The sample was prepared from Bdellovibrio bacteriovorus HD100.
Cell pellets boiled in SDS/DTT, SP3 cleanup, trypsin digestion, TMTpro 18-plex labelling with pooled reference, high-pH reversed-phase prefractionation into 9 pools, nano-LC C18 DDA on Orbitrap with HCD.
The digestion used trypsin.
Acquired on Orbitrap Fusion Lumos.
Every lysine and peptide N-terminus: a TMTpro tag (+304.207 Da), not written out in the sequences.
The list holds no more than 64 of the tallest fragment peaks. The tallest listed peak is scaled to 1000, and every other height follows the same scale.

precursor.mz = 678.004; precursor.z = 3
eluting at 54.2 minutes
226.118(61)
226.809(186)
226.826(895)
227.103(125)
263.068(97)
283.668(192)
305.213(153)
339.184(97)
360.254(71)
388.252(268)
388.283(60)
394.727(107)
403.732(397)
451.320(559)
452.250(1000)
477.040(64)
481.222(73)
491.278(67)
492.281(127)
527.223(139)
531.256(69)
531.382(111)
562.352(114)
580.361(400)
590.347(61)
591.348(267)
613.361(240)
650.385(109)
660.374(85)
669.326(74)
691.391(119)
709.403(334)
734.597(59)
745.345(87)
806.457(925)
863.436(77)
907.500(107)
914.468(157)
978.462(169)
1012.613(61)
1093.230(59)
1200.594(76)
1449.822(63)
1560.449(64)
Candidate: M(ox)PQWDM(ox)TPEEK 0.99
Modifications: oxidation on M1 and oxidation on M6 | Elemental formula: C76[13C]14H140N16[15N]4O28S2 | Intensity explained: 62% | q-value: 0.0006 | Source protein: Probable lipoprotein (lemA, Q6MNN7) | Position in protein: 175-185 | Organism: Bdellovibrio bacteriovorus | Precursor neutral mass: 2030.990 Da
Fragment matches: b1+ at 452.250, y4+ at 806.457, y1+ at 451.320, y2+ at 580.361, y4++ at 403.732, y3+ at 709.403, b3-CH4SO+ at 613.361, b5+ at 978.462, b5-CH4SO+ at 914.468, tag ion at 305.213, int. PQWD at 527.223, int. PE at 227.103, y3-H2O+ at 691.391, y2-H2O+ at 562.352, y4-H2O++ at 394.727, y5+ at 907.500, int. DM(ox) at 263.068, b4+ at 863.436, y8-H2O++ at 669.326, int. PQ at 226.118